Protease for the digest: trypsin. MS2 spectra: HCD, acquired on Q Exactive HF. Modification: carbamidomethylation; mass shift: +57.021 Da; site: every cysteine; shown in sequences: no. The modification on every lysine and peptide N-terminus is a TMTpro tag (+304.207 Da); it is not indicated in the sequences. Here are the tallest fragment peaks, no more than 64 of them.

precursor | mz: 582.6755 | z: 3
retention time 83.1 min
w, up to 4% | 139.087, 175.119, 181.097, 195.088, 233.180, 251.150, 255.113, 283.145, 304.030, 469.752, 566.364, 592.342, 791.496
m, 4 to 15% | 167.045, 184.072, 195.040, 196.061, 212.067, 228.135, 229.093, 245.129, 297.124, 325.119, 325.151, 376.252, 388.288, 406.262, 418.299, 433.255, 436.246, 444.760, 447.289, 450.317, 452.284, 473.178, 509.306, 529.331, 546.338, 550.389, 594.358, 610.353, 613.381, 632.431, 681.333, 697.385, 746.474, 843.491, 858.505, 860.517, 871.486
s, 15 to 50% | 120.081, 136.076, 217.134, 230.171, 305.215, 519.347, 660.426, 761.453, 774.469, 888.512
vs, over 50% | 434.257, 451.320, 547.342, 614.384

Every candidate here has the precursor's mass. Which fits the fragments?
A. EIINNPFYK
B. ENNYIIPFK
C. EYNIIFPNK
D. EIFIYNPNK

A, sequence EIINNPFYK.

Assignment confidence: confident, 99%
Fragment ions:
ion	m/z
imm F	120.081
imm Y	136.076
internal PF-CO	217.134
internal IN	228.135
internal NN	229.093
internal PF	245.129
cleaved tag	305.215
a1	406.262
b1	434.257
y1	451.320
a2	519.347
b2-H2O	529.331
b2	547.342
y2	614.384
a3	632.431
b3	660.426
a4	746.474
y3	761.453
b4	774.469
y4	858.505
a5	860.517
b5-NH3	871.486
b5	888.512